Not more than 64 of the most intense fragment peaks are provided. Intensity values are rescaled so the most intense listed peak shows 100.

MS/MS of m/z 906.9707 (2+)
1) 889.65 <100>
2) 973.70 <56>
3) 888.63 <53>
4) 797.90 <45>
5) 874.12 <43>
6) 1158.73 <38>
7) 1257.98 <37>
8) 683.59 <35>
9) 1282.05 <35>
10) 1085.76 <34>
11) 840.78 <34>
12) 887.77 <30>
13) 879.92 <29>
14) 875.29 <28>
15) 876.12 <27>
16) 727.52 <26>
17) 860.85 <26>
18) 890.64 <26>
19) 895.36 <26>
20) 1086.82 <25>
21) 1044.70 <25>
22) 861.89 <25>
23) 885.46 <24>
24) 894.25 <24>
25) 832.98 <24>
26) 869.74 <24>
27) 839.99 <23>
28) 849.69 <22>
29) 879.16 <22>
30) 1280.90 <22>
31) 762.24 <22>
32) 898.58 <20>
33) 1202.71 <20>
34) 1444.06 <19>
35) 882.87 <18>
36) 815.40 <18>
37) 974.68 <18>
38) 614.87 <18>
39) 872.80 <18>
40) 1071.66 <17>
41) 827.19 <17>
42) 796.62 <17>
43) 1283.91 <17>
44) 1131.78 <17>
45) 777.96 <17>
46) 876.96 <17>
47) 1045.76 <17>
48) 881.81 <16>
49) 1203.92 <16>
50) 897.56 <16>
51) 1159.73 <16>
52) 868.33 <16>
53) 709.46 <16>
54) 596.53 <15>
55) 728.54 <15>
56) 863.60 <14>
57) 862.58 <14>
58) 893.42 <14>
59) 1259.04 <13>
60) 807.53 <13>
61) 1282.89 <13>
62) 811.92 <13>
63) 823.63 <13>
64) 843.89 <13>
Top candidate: NGVVSVVNAPLSEEEAAK
Posterior probability: 0.90
Modified residues: none
Error: +0.2 ppm
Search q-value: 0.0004
Neutral mass: 1811.927 Da
Fragment matches: [(823.63, "b9-NH3+"), (840.78, "b9+"), (973.70, "y9+"), (974.68, "y9+ M+1"), (1044.70, "y10+"), (1045.76, "y10+ M+1"), (1158.73, "y11+"), (1159.73, "y11+ M+1"), (1257.98, "y12+"), (1259.04, "y12+ M+1"), (1444.06, "y14+")]

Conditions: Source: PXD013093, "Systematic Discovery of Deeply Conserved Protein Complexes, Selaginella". The sample was prepared from Selaginella moellendorffii. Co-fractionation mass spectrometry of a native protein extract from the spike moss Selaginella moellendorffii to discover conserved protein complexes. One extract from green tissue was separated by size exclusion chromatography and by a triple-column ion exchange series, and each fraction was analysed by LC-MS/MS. Experimental condition: run type: fraction series; material: green tissue; extract: native protein extract, size exclusion chromatography; fraction: SEC fraction 06. The proteins had been digested by trypsin. The data come from Orbitrap Fusion Lumos. Fragment tolerance: 0.5 m/z.